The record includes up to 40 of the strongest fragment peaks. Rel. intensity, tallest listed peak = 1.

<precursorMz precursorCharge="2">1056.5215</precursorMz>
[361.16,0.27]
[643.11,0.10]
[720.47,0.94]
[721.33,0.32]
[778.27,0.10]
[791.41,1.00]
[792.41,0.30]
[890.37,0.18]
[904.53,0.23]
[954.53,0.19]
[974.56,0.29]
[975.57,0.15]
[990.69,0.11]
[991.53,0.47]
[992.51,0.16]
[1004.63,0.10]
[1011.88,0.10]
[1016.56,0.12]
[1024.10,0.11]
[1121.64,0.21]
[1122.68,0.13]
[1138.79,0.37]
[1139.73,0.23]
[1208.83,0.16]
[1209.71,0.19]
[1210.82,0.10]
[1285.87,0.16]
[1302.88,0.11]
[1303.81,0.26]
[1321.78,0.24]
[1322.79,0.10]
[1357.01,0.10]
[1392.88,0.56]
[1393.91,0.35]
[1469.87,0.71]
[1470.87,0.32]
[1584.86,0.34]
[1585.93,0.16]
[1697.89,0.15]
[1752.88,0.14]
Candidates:
  ITEALDPYAFSIAPFDWR: 0.99
PTMs: none; Molecular formula: C101H142N22O28; Matched intensity: 84%; Protein: Alkaline amylopullulanas (mhp605, Q5ZZV2); Location: 94-111; Taxon: Mesomycoplasma hyopneumoniae; Order not fixed by the main ion series: I1-A4, P7-Y8, P14-D16, W17-R18
Fragment assignments: y2 (361.16), y5 (720.47), y6 (791.41), y7 (904.53), y8 (991.53), y9 (1138.79), y10 (1209.71), y12 (1469.87), y13 (1584.86), y14 (1697.89), b9 (974.56), b10 (1121.64), b11 (1208.83), b12 (1321.78), b13 (1392.88), b12-18 (1303.81), y5 isotope (721.33), y6 isotope (792.41), b9 isotope (975.57), y8 isotope (992.51), b10 isotope (1122.68), y9 isotope (1139.73), y10 isotope (1210.82), b12 isotope (1322.79), b13 isotope (1393.91), y12 isotope (1470.87), y13 isotope (1585.93)

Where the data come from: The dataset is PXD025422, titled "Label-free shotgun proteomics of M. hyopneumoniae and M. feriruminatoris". Species in the dataset: Mesomycoplasma hyopneumoniae 232 and Mycoplasma feriruminatoris. The enzyme used for digestion was trypsin. Instrument: LTQ Orbitrap Velos, CID. Fragment tolerance: 0.5 m/z.